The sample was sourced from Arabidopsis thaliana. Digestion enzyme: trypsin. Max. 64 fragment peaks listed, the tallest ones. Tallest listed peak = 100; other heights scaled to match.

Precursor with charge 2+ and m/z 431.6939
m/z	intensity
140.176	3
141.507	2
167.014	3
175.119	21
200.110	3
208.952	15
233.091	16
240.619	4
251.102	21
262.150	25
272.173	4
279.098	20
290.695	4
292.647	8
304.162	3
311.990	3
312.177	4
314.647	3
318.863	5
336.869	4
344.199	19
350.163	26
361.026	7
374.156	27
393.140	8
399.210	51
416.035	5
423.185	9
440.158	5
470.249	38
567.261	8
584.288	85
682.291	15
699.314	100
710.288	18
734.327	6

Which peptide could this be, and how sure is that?
YDNAHSR - firm

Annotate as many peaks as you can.
175.119 → y1
251.102 → a2
262.150 → y2
279.098 → b2
292.647 → y5^2+
350.163 → y6^2+
393.140 → b3
399.210 → y3
423.185 → precursor-NH3^2+
470.249 → y4
567.261 → y5-NH3
584.288 → y5
682.291 → y6-NH3
699.314 → y6